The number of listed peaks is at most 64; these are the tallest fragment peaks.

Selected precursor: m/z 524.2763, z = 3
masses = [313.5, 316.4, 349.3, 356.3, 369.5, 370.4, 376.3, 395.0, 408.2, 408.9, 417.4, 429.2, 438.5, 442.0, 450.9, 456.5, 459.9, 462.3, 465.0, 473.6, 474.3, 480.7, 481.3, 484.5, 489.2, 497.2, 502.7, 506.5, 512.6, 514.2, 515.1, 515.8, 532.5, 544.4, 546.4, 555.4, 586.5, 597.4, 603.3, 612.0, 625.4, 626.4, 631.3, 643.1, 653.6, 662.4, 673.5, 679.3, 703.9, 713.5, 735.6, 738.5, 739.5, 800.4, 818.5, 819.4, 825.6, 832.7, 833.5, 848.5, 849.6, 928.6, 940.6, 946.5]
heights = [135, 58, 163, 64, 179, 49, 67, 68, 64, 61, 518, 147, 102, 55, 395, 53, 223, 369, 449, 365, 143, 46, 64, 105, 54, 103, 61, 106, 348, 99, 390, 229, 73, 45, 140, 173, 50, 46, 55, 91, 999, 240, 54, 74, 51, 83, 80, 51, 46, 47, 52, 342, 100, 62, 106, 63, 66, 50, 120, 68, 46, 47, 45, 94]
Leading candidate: KGGLQM(ox)DSLYITTK
Est. probability: 99%
Elemental formula: C68H115N17O23S
Theoretical neutral mass: 1569.8072 Da
Precursor error: -0.1 ppm
Share of listed intensity explained: 53%
Bond coverage: 9 of 13
Neutral mass: 1569.807 Da
Residues the ladder does not order: K1-L4, T13-K14
Assignments: 313.5 y5++ | 349.3 y3+ | 356.3 b4+ | 417.4 b8++ | 462.3 y4+ | 465.0 b9-H2O++ | 473.6 b9++ | 484.5 b5+ | 544.4 y9++ | 546.4 b10-H2O++ | 555.4 b10++ | 612.0 b11++ | 625.4 y5+ | 626.4 y5+ 13C | 631.3 b6+ | 662.4 b12++ | 738.5 y6+ | 739.5 y6+ 13C | 825.6 y7+ | 833.5 b8+ | 940.6 y8+ | 946.5 b9+

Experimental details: Species in the dataset: Bathymodiolus thermophilus and Bathymodiolus azoricus. Sample conditions: material: gill tissue. Proteins were proteolysed with trypsin. Fragments were measured at unit resolution, so match them within 0.5 m/z.